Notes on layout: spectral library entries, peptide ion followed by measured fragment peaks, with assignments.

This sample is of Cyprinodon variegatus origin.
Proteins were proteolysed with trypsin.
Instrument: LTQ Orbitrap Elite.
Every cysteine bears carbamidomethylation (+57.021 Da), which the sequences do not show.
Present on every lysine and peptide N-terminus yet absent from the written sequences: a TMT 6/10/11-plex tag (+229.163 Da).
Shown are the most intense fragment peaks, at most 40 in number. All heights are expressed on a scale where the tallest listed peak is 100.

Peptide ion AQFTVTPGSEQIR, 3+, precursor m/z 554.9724
peak_mz: 110.07 height: 8.3
peak_mz: 120.08 height: 54.8 ion: immonium F
peak_mz: 136.08 height: 24.4
peak_mz: 155.08 height: 9.1 ion: internal PG
peak_mz: 175.12 height: 21.2 ion: y1
peak_mz: 186.12 height: 11.8
peak_mz: 230.17 height: 34.3 ion: cleaved tag
peak_mz: 249.16 height: 20.9
peak_mz: 251.25 height: 32.2
peak_mz: 255.25 height: 35.5
peak_mz: 255.26 height: 26.4
peak_mz: 257.26 height: 14.8
peak_mz: 257.27 height: 16.2
peak_mz: 261.27 height: 10.3
peak_mz: 273.21 height: 7.7 ion: a1
peak_mz: 277.15 height: 12.9
peak_mz: 301.21 height: 25.0 ion: b1
peak_mz: 345.20 height: 10.7
peak_mz: 371.16 height: 7.7 ion: internal PGSE
peak_mz: 376.28 height: 22.3
peak_mz: 391.20 height: 9.3
peak_mz: 401.27 height: 9.8 ion: a2
peak_mz: 429.27 height: 85.5 ion: b2
peak_mz: 454.26 height: 15.8
peak_mz: 482.26 height: 12.6
peak_mz: 499.21 height: 9.1 ion: internal PGSEQ
peak_mz: 505.32 height: 22.9
peak_mz: 548.34 height: 20.7 ion: a3
peak_mz: 576.33 height: 49.0 ion: b3
peak_mz: 618.40 height: 29.8
peak_mz: 632.34 height: 9.2 ion: y5
peak_mz: 633.35 height: 11.2
peak_mz: 642.35 height: 8.6
peak_mz: 649.39 height: 16.9 ion: a4
peak_mz: 659.37 height: 30.5 ion: b4-H2O
peak_mz: 677.38 height: 58.2 ion: b4
peak_mz: 689.36 height: 55.6 ion: y6
peak_mz: 776.45 height: 9.5 ion: b5
peak_mz: 786.41 height: 100.0 ion: y7
peak_mz: 887.46 height: 11.0 ion: y8
Confidence: 0.99

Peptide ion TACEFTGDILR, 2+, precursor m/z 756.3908
peak_mz: 120.08 height: 15.7 ion: immonium F
peak_mz: 158.09 height: 9.0 ion: y1-NH3
peak_mz: 173.15 height: 9.8
peak_mz: 175.12 height: 49.9 ion: y1
peak_mz: 186.15 height: 7.9
peak_mz: 230.17 height: 51.8 ion: cleaved tag
peak_mz: 249.12 height: 7.6
peak_mz: 251.25 height: 61.7
peak_mz: 253.24 height: 55.8
peak_mz: 255.25 height: 100.0
peak_mz: 255.26 height: 43.5
peak_mz: 257.26 height: 40.6
peak_mz: 257.27 height: 24.8
peak_mz: 261.27 height: 24.6
peak_mz: 271.18 height: 10.1 ion: y2-NH3
peak_mz: 290.08 height: 6.2
peak_mz: 303.22 height: 9.5 ion: a1
peak_mz: 331.22 height: 20.0 ion: b1
peak_mz: 376.28 height: 6.8
peak_mz: 401.29 height: 33.6 ion: y3
peak_mz: 402.25 height: 12.4 ion: b2
peak_mz: 429.09 height: 26.1
peak_mz: 437.47 height: 5.5
peak_mz: 543.29 height: 5.8
peak_mz: 562.29 height: 14.3 ion: b3
peak_mz: 573.33 height: 5.8 ion: y5
peak_mz: 573.38 height: 6.9
peak_mz: 663.33 height: 8.4 ion: a4
peak_mz: 691.33 height: 34.4 ion: b4
peak_mz: 821.45 height: 6.2 ion: y7
peak_mz: 838.40 height: 8.0 ion: b5
peak_mz: 1111.49 height: 36.9 ion: b8
peak_mz: 1117.68 height: 6.0
peak_mz: 1172.05 height: 6.3
peak_mz: 1181.55 height: 15.6
peak_mz: 1223.49 height: 5.6
peak_mz: 1354.63 height: 16.4
peak_mz: 1356.65 height: 26.0
peak_mz: 1464.05 height: 5.7
peak_mz: 1511.77 height: 29.9 ion: parent
Confidence: 0.99

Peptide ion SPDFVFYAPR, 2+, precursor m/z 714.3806
peak_mz: 120.08 height: 36.4 ion: immonium F
peak_mz: 136.08 height: 22.7 ion: immonium Y
peak_mz: 173.15 height: 9.5
peak_mz: 175.12 height: 18.4 ion: y1
peak_mz: 186.15 height: 7.5
peak_mz: 213.09 height: 21.1 ion: internal PD
peak_mz: 230.17 height: 82.2 ion: cleaved tag
peak_mz: 247.14 height: 9.8 ion: internal FV
peak_mz: 251.25 height: 53.7
peak_mz: 253.24 height: 57.1
peak_mz: 255.15 height: 56.1 ion: y2-NH3
peak_mz: 255.25 height: 100.0
peak_mz: 255.26 height: 63.5
peak_mz: 257.25 height: 23.5
peak_mz: 257.27 height: 27.8
peak_mz: 261.27 height: 21.7
peak_mz: 272.17 height: 23.2 ion: y2
peak_mz: 289.21 height: 26.7 ion: a1
peak_mz: 317.20 height: 22.3 ion: b1
peak_mz: 326.18 height: 11.3 ion: y3-NH3
peak_mz: 332.16 height: 7.6 ion: internal YAP
peak_mz: 343.21 height: 8.2 ion: y3
peak_mz: 360.16 height: 48.4 ion: internal PDF
peak_mz: 429.09 height: 19.0
peak_mz: 431.23 height: 13.0
peak_mz: 459.22 height: 13.7 ion: internal PDFV
peak_mz: 506.27 height: 7.0 ion: y4
peak_mz: 529.28 height: 40.0 ion: b3
peak_mz: 578.30 height: 7.3
peak_mz: 653.34 height: 9.1 ion: y5
peak_mz: 676.35 height: 54.8 ion: b4
peak_mz: 747.42 height: 12.4 ion: a5
peak_mz: 775.42 height: 38.2 ion: b5
peak_mz: 899.48 height: 35.9 ion: y7
peak_mz: 922.49 height: 19.2 ion: b6
peak_mz: 1111.56 height: 30.6 ion: y9
peak_mz: 1198.58 height: 7.1
peak_mz: 1270.61 height: 6.9
peak_mz: 1272.63 height: 45.0
peak_mz: 1274.62 height: 9.1
Confidence: 0.99

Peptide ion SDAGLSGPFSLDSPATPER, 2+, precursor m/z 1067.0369
peak_mz: 175.12 height: 24.0 ion: y1
peak_mz: 186.15 height: 9.3
peak_mz: 199.11 height: 9.3 ion: internal TP
peak_mz: 227.10 height: 10.6 ion: internal PE
peak_mz: 230.17 height: 38.3 ion: cleaved tag
peak_mz: 251.25 height: 54.3
peak_mz: 253.24 height: 54.0
peak_mz: 255.25 height: 83.3
peak_mz: 255.26 height: 21.7
peak_mz: 257.27 height: 11.0
peak_mz: 261.27 height: 10.6
peak_mz: 332.16 height: 7.8 ion: internal PFS
peak_mz: 360.25 height: 12.2
peak_mz: 384.19 height: 36.5 ion: y3-NH3
peak_mz: 401.21 height: 18.2 ion: y3
peak_mz: 429.09 height: 36.5
peak_mz: 432.23 height: 52.5 ion: b2
peak_mz: 445.76 height: 10.9
peak_mz: 560.29 height: 38.2 ion: b4
peak_mz: 645.38 height: 27.8 ion: a5
peak_mz: 653.32 height: 9.2 ion: y6-NH3
peak_mz: 670.35 height: 18.1 ion: y6
peak_mz: 673.37 height: 20.2 ion: b5
peak_mz: 732.41 height: 8.1 ion: a6
peak_mz: 757.38 height: 100.0 ion: y7
peak_mz: 760.40 height: 27.7 ion: b6
peak_mz: 817.43 height: 34.7 ion: b7
peak_mz: 1005.53 height: 11.1
peak_mz: 1376.68 height: 8.9 ion: b12
peak_mz: 1418.31 height: 7.9
peak_mz: 1461.69 height: 11.8
peak_mz: 1472.48 height: 7.6
peak_mz: 1507.53 height: 8.9
peak_mz: 1579.33 height: 8.3
peak_mz: 1682.64 height: 9.1
peak_mz: 1701.83 height: 12.0 ion: y17
peak_mz: 1922.32 height: 9.2
peak_mz: 1939.64 height: 9.8
peak_mz: 1976.92 height: 10.9
peak_mz: 1977.92 height: 22.8
Confidence: 0.99

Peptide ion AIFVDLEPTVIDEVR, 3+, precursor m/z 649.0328
peak_mz: 102.05 height: 7.8 ion: immonium E
peak_mz: 120.08 height: 7.5 ion: immonium F
peak_mz: 171.11 height: 7.8 ion: internal PT-CO
peak_mz: 173.13 height: 5.3 ion: internal TV-CO
peak_mz: 175.12 height: 13.2 ion: y1
peak_mz: 181.10 height: 11.9 ion: internal PT-H2O
peak_mz: 199.11 height: 11.4 ion: internal PT
peak_mz: 201.12 height: 8.3 ion: internal TV
peak_mz: 215.10 height: 3.3 ion: internal VD
peak_mz: 230.17 height: 9.5 ion: cleaved tag
peak_mz: 245.08 height: 3.3 ion: internal DE
peak_mz: 251.25 height: 8.3
peak_mz: 255.25 height: 8.3
peak_mz: 255.26 height: 6.2
peak_mz: 257.16 height: 5.8 ion: y2-NH3
peak_mz: 273.21 height: 7.7 ion: a1
peak_mz: 274.19 height: 15.1 ion: y2
peak_mz: 280.17 height: 5.5 ion: internal PTV-H2O
peak_mz: 298.18 height: 3.9 ion: internal PTV
peak_mz: 301.21 height: 24.5 ion: b1
peak_mz: 386.30 height: 6.2 ion: a2
peak_mz: 403.23 height: 9.1 ion: y3
peak_mz: 414.29 height: 33.9 ion: b2
peak_mz: 429.09 height: 5.1
peak_mz: 518.26 height: 6.0 ion: y4
peak_mz: 533.36 height: 6.4 ion: a3
peak_mz: 561.36 height: 47.4 ion: b3
peak_mz: 631.34 height: 17.1 ion: y5
peak_mz: 660.43 height: 13.1 ion: b4
peak_mz: 730.41 height: 16.9 ion: y6
peak_mz: 775.46 height: 100.0 ion: b5
peak_mz: 831.45 height: 19.5 ion: y7
peak_mz: 841.43 height: 3.8
peak_mz: 884.48 height: 3.3
peak_mz: 888.54 height: 8.1 ion: b6
peak_mz: 910.50 height: 4.5 ion: y8-H2O
peak_mz: 928.51 height: 39.0 ion: y8
peak_mz: 1017.58 height: 6.4 ion: b7
peak_mz: 1444.00 height: 3.7
peak_mz: 1928.90 height: 3.4
Confidence: 0.99